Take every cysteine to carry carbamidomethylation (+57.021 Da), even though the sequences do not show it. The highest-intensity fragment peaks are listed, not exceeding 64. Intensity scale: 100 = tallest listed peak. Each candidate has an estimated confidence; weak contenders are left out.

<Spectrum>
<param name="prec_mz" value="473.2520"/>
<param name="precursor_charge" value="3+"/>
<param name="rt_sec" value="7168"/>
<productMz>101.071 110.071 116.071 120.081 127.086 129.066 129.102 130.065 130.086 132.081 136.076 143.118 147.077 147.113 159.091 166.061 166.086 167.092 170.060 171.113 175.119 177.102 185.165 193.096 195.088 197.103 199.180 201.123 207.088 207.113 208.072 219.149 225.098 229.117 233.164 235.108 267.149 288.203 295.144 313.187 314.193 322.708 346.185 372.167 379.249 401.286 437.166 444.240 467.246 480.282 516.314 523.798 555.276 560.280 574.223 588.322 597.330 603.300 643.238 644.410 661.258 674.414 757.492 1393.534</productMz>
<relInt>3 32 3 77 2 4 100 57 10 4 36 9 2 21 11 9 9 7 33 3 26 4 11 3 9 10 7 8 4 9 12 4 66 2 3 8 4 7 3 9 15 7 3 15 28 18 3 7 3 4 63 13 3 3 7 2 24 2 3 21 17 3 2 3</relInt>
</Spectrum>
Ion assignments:
175.119	y1+
288.203	y2+
401.286	y3+
516.314	y4+
644.410	y5+
322.708	y5++
757.492	y6+
379.249	y6++
480.282	y8++
523.798	y9++
597.330	y10++
444.240	y11+++
225.098	b2+
372.167	b3+
661.258	b6+
314.193	y5-NH3++
588.322	y10-H2O++
207.088	b2-H2O+
197.103	a2+
467.246	precursor-H2O+++
201.123	internal-DL-CO
207.113	internal-FS-CO
229.117	internal-DL
235.108	internal-FS
437.166	internal-FSSD
110.071	imm(H)
120.081	imm(F)
Sequences that fit:
1) SHFSSDLKDLLR (very high)
PTMs: none
Molecular formula: C62H100N18O20
Mass error: -1.4 ppm
Explained intensity: 54%
Backbone bonds with an ion: 10 of 11
Observed mass: 1416.734 Da
Residues whose order the peaks leave open: S5-D6

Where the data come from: Taxon: Homo sapiens. Sample details: material: peripheral blood mononuclear cell nuclear extract; treatment: none (nuclear proteome); extract: nuclear extract, FASP digest; method: label-free, SAX fractionation; fraction: SAX pH 6. Frag. method: HCD.